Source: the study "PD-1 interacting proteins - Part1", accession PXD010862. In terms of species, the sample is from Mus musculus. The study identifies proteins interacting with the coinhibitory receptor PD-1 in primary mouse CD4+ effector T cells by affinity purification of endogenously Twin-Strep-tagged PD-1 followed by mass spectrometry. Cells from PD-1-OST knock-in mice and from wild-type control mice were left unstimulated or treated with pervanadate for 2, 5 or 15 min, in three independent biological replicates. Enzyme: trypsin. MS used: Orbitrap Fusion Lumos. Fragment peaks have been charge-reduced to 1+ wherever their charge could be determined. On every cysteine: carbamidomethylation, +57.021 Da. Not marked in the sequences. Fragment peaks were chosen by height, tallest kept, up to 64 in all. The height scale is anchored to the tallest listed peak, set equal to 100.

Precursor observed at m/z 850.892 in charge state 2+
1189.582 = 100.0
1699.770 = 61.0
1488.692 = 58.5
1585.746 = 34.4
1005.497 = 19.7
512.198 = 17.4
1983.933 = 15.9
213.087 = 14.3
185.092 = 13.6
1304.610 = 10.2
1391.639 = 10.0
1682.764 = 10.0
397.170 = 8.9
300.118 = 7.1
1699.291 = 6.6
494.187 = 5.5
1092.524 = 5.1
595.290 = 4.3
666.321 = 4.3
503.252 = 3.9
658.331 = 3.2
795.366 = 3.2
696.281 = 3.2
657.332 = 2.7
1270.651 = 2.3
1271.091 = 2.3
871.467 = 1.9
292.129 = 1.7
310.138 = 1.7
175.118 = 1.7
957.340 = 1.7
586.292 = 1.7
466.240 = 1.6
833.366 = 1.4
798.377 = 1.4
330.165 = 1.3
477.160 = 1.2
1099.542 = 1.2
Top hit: DPPSDPSPLEAEYQR
Chance of being right: 99%
PTMs: none
Molecular formula: C73H109N19O28
Calculated mass: 1699.7689 Da
Source protein: Receptor-type tyrosine-protein phosphatase C (Ptprc, P06800)
Organism: Mus musculus
Neutral mass: 1699.769 Da
Annotation:
1189.582 = 100.0 = y10+
1699.770 = 61.0 = none
1488.692 = 58.5 = y13+
1585.746 = 34.4 = y14+
1005.497 = 19.7 = y8+
512.198 = 17.4 = b5+
1983.933 = 15.9 = none
213.087 = 14.3 = b2+
185.092 = 13.6 = a2+
1304.610 = 10.2 = y11+
1391.639 = 10.0 = y12+
1682.764 = 10.0 = none
397.170 = 8.9 = b4+
300.118 = 7.1 = int PSD
1699.291 = 6.6 = none
494.187 = 5.5 = b5-H2O+
1092.524 = 5.1 = y9+
595.290 = 4.3 = none
666.321 = 4.3 = y5+
503.252 = 3.9 = y8++
658.331 = 3.2 = none
795.366 = 3.2 = y6+
696.281 = 3.2 = b7+
657.332 = 2.7 = none
1270.651 = 2.3 = none
1271.091 = 2.3 = none
871.467 = 1.9 = none
292.129 = 1.7 = b3-H2O+
310.138 = 1.7 = b3+
175.118 = 1.7 = y1+
957.340 = 1.7 = none
586.292 = 1.7 = y10-H2O++
466.240 = 1.6 = y3+
833.366 = 1.4 = none
798.377 = 1.4 = none
330.165 = 1.3 = none
477.160 = 1.2 = none
1099.542 = 1.2 = none